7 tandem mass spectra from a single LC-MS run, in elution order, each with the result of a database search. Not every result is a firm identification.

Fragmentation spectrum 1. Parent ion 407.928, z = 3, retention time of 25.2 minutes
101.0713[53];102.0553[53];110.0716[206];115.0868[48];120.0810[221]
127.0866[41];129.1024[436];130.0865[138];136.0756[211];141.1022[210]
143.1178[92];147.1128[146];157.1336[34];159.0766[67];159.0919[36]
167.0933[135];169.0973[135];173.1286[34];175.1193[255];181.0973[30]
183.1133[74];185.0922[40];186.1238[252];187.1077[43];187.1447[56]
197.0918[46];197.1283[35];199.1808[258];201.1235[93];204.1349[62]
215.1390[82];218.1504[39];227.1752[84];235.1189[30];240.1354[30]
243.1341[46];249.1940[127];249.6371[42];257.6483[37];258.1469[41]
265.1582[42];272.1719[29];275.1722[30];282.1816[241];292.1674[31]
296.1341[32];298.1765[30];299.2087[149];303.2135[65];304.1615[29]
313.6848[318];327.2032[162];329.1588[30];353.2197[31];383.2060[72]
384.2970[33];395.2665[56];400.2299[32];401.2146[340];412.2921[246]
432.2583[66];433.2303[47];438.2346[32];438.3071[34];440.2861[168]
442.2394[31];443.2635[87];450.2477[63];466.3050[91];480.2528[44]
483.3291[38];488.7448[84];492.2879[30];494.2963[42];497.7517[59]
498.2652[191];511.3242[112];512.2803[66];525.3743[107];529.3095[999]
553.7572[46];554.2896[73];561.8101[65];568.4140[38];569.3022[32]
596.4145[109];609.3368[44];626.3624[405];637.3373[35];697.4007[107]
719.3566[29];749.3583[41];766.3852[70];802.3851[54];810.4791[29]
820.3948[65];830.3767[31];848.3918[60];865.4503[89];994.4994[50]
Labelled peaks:
102.06 → Imm-E
129.10 → y1-H2O
130.09 → y1-NH3
141.10 → b2-H2O²⁺
143.12 → a1
147.11 → y1
265.16 → y4²⁺
282.18 → b2-NH3
299.21 → b2
303.21 → y2
313.68 → y5²⁺
383.21 → int. PER
384.30 → a3
395.27 → b3-NH3
412.29 → b3
432.26 → y3
512.28 → y4-NH3
525.37 → b4
529.31 → y4
568.41 → a5
596.41 → b5
609.34 → y5-NH3
626.36 → y5
697.40 → y6
810.48 → y7
Peptide candidates: {"[Carbamidomethyl]-IKIIAPPERK": 0.65, "IK[Carbamidomethyl]IIAPPERK": 0.10, "something else": 0.25}

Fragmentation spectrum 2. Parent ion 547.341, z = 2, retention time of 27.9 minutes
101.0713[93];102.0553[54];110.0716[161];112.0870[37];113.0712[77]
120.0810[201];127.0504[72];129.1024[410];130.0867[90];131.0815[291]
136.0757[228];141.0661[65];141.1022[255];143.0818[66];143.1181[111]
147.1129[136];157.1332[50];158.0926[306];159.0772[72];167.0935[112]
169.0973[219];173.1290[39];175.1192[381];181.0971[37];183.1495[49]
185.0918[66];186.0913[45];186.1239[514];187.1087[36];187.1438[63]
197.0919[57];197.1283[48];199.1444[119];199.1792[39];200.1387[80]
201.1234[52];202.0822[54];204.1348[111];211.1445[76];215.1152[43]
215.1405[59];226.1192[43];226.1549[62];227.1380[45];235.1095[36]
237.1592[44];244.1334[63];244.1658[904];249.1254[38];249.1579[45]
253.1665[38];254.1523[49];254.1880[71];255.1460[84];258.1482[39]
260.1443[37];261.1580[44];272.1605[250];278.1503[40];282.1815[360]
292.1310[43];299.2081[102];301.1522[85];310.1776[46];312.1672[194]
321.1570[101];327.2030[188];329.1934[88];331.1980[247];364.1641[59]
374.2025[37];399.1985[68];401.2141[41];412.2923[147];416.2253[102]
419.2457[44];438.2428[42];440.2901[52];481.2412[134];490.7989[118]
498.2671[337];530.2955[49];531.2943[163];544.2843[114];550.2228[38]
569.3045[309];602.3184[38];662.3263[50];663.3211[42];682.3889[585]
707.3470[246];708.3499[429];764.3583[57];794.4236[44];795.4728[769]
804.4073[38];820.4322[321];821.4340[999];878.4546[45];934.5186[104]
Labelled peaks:
102.06 → Imm-E
112.09 → Imm-R-NH3
158.09 → y1-NH3
175.12 → y1
254.19 → b4-H2O²⁺
282.18 → b2-NH3
299.21 → b2
401.21 → y3
412.29 → b3
481.24 → y4-NH3
490.80 → y8²⁺
498.27 → y4
569.30 → y5
682.39 → y6
795.47 → y7
Peptide candidates: {"IK[Carbamidomethyl]IIAPPER": 0.50, "[Carbamidomethyl]-IKIIAPPER": 0.20, "something else": 0.30}

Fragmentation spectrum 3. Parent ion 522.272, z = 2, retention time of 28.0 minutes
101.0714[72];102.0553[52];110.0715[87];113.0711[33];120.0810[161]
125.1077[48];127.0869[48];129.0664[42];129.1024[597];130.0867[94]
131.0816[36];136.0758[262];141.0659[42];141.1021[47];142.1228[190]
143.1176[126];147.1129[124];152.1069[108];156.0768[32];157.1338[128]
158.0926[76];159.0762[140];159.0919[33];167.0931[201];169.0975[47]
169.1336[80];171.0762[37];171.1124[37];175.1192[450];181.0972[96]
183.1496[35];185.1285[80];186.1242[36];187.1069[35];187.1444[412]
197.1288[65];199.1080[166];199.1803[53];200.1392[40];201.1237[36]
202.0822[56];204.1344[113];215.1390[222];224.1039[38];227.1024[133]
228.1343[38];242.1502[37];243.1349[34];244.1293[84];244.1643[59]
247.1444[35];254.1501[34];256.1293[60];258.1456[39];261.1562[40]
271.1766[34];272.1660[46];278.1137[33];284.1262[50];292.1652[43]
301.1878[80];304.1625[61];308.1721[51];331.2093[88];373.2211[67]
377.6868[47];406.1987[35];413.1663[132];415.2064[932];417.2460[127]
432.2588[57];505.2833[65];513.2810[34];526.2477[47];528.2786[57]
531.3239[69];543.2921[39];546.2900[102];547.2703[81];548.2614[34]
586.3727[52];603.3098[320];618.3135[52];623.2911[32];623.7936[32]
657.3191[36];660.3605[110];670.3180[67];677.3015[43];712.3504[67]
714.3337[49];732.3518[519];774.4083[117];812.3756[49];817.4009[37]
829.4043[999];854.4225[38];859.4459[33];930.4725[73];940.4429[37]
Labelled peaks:
102.06 → Imm-E
158.09 → y1-NH3
175.12 → y1
187.14 → a2
197.13 → b2-H2O
215.14 → b2
304.16 → y2
406.20 → y6-H2O²⁺
413.17 → int. PE[Carbamidomethyl]E
415.21 → y6²⁺
417.25 → y3
526.25 → int. PE[Carbamidomethyl]EI
528.28 → y4-H2O
546.29 → y4
732.35 → y5
812.38 → y6-NH3
829.40 → y6
Peptide candidates: {"LTPE[Carbamidomethyl]EIER": 0.50, "LTPEE[Carbamidomethyl]IER": 0.20, "something else": 0.30}

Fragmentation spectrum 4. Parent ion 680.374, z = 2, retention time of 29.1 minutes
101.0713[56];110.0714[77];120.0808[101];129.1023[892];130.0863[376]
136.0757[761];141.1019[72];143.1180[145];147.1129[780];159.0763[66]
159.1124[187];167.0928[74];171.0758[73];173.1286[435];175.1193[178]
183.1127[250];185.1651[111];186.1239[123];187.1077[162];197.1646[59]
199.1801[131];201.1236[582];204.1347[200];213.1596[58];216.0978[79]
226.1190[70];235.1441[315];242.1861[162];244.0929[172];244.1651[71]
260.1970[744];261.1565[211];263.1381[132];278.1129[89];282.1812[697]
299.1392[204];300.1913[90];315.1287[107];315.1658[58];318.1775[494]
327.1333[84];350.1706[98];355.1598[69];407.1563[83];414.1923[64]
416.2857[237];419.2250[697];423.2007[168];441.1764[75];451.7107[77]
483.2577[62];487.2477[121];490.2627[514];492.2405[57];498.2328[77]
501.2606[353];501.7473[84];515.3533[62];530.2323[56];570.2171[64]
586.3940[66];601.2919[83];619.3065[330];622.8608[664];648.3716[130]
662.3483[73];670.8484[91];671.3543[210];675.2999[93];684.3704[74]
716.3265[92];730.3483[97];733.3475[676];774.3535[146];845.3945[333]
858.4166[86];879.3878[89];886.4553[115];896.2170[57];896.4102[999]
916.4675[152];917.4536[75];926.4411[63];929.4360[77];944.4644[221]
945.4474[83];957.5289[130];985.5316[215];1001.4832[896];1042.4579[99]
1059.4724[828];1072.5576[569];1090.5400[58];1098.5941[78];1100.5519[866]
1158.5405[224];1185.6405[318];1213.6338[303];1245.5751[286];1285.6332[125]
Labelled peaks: no ion series assigned
Peptide candidates: unassigned

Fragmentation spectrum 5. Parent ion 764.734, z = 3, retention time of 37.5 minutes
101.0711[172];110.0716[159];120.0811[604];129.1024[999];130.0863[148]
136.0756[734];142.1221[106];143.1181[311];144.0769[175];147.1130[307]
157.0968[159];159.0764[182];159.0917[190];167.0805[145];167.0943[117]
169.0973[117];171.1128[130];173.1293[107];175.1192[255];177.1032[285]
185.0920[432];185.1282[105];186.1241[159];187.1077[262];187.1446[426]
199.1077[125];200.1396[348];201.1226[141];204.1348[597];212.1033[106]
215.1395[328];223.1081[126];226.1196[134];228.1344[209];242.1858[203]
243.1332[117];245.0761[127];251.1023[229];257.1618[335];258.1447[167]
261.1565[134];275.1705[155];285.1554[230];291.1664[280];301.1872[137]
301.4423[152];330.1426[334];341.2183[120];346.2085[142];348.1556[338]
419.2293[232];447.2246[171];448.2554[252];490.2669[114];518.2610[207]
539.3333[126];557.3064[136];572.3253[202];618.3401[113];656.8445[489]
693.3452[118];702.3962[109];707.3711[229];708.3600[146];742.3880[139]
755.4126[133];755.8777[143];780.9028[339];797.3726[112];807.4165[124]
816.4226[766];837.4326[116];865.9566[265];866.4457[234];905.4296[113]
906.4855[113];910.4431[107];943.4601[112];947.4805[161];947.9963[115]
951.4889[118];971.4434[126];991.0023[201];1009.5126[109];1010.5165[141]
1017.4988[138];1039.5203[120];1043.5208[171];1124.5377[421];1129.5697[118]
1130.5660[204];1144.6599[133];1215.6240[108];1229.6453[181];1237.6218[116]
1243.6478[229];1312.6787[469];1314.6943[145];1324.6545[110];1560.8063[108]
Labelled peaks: no ion series assigned
Peptide candidates: none found

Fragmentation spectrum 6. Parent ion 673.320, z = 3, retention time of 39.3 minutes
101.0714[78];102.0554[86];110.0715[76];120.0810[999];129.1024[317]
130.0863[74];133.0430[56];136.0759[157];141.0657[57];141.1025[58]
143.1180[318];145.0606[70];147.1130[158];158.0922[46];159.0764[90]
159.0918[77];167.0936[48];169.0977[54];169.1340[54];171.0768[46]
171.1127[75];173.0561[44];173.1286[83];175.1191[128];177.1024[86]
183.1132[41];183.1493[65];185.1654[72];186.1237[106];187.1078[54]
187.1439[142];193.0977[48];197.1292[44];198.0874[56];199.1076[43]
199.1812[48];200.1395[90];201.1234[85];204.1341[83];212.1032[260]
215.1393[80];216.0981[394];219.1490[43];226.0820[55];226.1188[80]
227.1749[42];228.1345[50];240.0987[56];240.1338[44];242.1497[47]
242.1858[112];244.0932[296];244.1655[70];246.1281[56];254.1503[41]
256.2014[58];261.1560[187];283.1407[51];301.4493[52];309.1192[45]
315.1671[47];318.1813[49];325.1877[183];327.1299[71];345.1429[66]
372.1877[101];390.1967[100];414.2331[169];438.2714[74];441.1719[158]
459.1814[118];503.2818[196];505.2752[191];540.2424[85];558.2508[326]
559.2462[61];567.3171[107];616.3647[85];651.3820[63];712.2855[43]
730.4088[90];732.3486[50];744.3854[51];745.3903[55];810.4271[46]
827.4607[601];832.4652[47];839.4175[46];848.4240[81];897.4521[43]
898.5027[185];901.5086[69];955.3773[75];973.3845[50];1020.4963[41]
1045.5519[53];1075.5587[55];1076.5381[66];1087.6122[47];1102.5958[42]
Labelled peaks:
102.06 → Imm-E
120.08 → Imm-F
129.10 → y1-H2O
130.09 → y1-NH3
141.10 → int. AP-CO
145.06 → a1
147.11 → y1
169.10 → int. AP
173.06 → b1
199.18 → int. IL-CO
200.14 → int. NI-CO
212.10 → int. PN
216.10 → a2
226.08 → b2-H2O
227.17 → int. IL
228.13 → int. NI
244.09 → b2
261.16 → y2
283.14 → int. APN
315.17 → int. TNV
325.19 → int. PNI
327.13 → b3-H2O
345.14 → b3
372.19 → y3-H2O
390.20 → y3
414.23 → y7²⁺
438.27 → int. PNIL
441.17 → b4-H2O
459.18 → b4
503.28 → y4
540.24 → b5-H2O
558.25 → b5
567.32 → int. PNILE
616.36 → y5
712.29 → b7-H2O
730.41 → y6
810.43 → y7-NH3
827.46 → y7
898.50 → y8
955.38 → b10-H2O
973.38 → b10
1045.55 → y9
1102.60 → y10
Peptide candidates: {"[Carbamidomethyl]-DATNVGDEGGFAPNILENK": 0.65, "D[Carbamidomethyl]ATNVGDEGGFAPNILENK": 0.25}

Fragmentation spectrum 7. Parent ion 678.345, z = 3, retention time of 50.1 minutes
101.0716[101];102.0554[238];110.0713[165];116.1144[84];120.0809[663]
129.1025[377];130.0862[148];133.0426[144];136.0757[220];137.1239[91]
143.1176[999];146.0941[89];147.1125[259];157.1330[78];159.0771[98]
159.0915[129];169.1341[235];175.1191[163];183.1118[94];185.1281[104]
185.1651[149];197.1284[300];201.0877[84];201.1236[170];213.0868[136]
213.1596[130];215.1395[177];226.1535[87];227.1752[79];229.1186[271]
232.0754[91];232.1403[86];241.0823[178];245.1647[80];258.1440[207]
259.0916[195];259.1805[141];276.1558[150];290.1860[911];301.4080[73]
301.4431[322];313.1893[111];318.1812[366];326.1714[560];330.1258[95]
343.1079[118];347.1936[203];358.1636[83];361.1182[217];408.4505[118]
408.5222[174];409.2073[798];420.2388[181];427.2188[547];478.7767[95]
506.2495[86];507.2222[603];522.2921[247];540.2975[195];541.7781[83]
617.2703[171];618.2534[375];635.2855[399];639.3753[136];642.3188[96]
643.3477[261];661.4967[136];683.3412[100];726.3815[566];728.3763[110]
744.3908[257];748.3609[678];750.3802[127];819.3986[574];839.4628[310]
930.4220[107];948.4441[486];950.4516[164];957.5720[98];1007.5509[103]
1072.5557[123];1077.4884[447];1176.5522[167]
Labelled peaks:
101.07 → Imm-Q
102.06 → Imm-E
120.08 → Imm-F
129.10 → y1-H2O
130.09 → y1-NH3
133.04 → Imm-C(cam)
143.12 → a1
147.11 → y1
157.13 → int. AI-CO
169.13 → int. PV-CO
185.13 → int. AI
185.17 → int. LV-CO
197.13 → int. PV
201.09 → int. EA
201.12 → int. VE-CO
213.16 → int. LV
215.14 → int. TL
229.12 → int. VE
232.08 → int. C[Carbamidomethyl]A
241.08 → int. EE-H2O
258.14 → y2-H2O
259.09 → int. EE
276.16 → y2
290.19 → a2
313.19 → int. AIQ
318.18 → b2
326.17 → int. PVE
343.11 → int. C[Carbamidomethyl]AE-H2O
347.19 → y3
361.12 → int. C[Carbamidomethyl]AE
427.22 → int. PVET
507.22 → y4
617.27 → y5-H2O
618.25 → y5-NH3
635.29 → y5
643.35 → b5
726.38 → b6-H2O
744.39 → b6
748.36 → y6
819.40 → y7
839.46 → b7-H2O
930.42 → y8-H2O
948.44 → y8
1077.49 → y9
1176.55 → y10
Peptide candidates: {"[Carbamidomethyl]-IFPVETLVEEAIQC[Carbamidomethyl]AEK": 0.55, "something else": 0.45}

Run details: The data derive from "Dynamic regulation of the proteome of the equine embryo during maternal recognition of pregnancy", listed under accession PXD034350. This sample is of Equus caballus origin. The study examines how the proteome and transcriptome of the equine embryo change during maternal recognition of pregnancy. Embryos were collected by uterine flushing from mares on days 10 to 13 after ovulation, and proteins were compared mainly between small (≤5 mm) and large (≥7 mm) embryos. Conditions of this sample: material: embryo (conceptus). The protease here was trypsin. Instrument: Q Exactive HF, HCD.